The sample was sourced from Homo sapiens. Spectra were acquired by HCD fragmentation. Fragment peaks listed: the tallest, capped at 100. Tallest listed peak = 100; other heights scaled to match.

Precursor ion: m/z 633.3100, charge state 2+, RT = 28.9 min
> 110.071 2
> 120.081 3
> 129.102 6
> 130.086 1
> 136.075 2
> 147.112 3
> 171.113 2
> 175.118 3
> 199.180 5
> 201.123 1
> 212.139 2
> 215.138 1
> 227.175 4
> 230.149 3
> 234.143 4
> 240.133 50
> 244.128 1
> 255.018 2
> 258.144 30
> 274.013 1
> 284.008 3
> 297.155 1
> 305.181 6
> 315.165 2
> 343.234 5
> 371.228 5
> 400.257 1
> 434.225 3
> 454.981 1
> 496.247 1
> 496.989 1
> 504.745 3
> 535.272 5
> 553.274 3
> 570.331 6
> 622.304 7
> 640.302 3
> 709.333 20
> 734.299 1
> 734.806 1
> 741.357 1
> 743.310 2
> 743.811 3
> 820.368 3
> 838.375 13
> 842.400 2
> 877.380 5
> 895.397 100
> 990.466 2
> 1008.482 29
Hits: {"GSILGESSTEASK": "probable"}
Calculated mass: 1264.6147 Da; Intensity explained: 86%; Bond coverage: 10 of 12; Protein match: Transcription factor RelB (RELB, Q01201); Protein's organism: Homo sapiens; Residues whose order the peaks leave open: G1-I3
Annotation: 129.102 y1-H2O; 130.086 y1-NH3; 147.112 y1; 171.113 int. LG; 199.180 int. IL-CO; 201.123 int. SI; 227.175 int. IL; 230.149 a3; 234.143 y2; 240.133 b3-H2O; 258.144 b3; 305.181 y3; 343.234 a4; 371.228 b4; 434.225 y4; 504.745 y10²⁺; 535.272 y5; 622.304 y6; 709.333 y7; 820.368 y8-H2O; 838.375 y8; 877.380 y9-H2O; 895.397 y9; 990.466 y10-H2O; 1008.482 y10